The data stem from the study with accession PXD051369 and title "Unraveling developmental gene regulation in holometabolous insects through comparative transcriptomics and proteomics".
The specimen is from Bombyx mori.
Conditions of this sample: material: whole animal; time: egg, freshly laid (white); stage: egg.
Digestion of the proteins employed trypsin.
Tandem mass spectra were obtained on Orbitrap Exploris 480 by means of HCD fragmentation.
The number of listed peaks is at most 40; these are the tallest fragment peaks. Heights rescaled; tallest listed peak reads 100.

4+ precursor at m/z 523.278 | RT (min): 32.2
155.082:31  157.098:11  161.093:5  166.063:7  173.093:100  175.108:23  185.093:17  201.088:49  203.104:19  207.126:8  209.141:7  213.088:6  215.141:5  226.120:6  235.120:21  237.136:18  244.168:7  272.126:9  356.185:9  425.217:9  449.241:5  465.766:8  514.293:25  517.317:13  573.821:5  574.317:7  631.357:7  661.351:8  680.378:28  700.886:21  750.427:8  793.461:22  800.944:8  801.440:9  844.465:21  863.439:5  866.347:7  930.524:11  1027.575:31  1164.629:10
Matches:
  AETTSTVHVHPHLYGK[Carbamidomethyl]QK, probability 65%
  AETTSTVHVHPHLYGKQK[Carbamidomethyl], probability 5%
  none of these, probability 30%
The peaks do not settle the modification site.
Annotated peaks (top candidate):
173.093	a2
175.108	internal-TT-CO
185.093	internal-TT-H2O
201.088	b2
203.104	internal-TT
207.126	internal-HP-CO
209.141	internal-VH-CO
235.120	internal-HP
237.136	internal-VH
425.217	internal-STVH
465.766	y7²⁺
514.293	y8²⁺
517.317	y4
680.378	y5
700.886	y11²⁺
750.427	y12²⁺
793.461	y6
800.944	y13²⁺
801.440	y13²⁺+i
844.465	y14²⁺
930.524	y7
1027.575	y8
1164.629	y9